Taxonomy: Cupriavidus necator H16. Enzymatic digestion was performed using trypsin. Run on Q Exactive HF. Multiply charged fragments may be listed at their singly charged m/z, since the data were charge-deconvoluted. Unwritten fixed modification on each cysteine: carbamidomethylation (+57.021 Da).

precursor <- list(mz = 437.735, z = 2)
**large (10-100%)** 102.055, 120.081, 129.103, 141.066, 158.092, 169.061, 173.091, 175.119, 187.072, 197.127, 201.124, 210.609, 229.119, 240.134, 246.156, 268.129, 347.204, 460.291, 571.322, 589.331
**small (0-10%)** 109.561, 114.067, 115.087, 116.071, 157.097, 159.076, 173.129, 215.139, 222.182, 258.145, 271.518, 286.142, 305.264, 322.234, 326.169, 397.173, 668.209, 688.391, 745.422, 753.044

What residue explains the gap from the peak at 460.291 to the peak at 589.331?
The separation is 129.040, consistent with glutamate (E) at residue mass 129.043.

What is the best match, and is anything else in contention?
EGVELTAR
Est. probability: 99%
Other candidates: none

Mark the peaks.
102.055	a1+
589.331	y5+
347.204	y3+
460.291	y4+
175.119	y1+
187.072	b2+
129.103	int. GV-CO
571.322	y5-H2O+
169.061	b2-H2O+
246.156	y2+
229.119	int. VE
268.129	b3-H2O+
158.092	y1-NH3+
173.091	int. TA
201.124	int. VE-CO
197.127	int. LT-H2O
157.097	int. GV
215.139	int. LT
745.422	y7+
688.391	y6+
258.145	a3+
286.142	b3+
397.173	b4-H2O+
159.076	a2+